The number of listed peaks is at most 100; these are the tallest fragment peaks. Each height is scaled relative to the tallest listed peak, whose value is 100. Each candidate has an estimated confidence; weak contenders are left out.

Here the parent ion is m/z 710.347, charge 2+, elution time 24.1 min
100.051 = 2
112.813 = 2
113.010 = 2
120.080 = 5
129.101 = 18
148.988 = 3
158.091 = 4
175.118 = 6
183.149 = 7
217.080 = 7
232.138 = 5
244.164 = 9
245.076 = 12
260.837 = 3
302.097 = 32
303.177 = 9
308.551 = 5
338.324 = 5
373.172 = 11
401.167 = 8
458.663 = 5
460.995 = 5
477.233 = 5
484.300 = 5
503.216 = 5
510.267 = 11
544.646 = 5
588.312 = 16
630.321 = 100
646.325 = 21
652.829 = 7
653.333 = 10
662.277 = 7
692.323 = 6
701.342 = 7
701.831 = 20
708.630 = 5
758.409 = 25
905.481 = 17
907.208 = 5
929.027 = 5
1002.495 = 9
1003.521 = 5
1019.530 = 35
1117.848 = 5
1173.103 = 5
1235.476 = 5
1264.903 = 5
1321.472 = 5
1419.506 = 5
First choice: DEGVNFKPTEAGR, 99%
Modified residues: none
Chemical formula: C60H94N18O22
Monoisotopic mass: 1418.6790 Da
Explained intensity: 69%
Cleavages seen: 10 of 12
Peak identities:
y6	630.321
y9	1019.530
b3	302.097
y7	758.409
parent-NH3²⁺	701.831
y8	905.481
y11²⁺	588.312
b2	245.076
y9²⁺	510.267
a4	373.172
y12²⁺ M+1	653.333
y3	303.177
y9-NH3	1002.495
b4	401.167
b6	662.277
parent-H2O²⁺	701.342
y12²⁺	652.829
a2	217.080
y1	175.118
imm(F)	120.080
y2	232.138
y1-NH3	158.091

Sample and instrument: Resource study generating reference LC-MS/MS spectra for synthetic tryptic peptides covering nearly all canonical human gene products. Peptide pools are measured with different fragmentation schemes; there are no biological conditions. Recorded for this sample: run type: standard. Fragmentation technique: HCD. These are synthetic peptides, not a digest.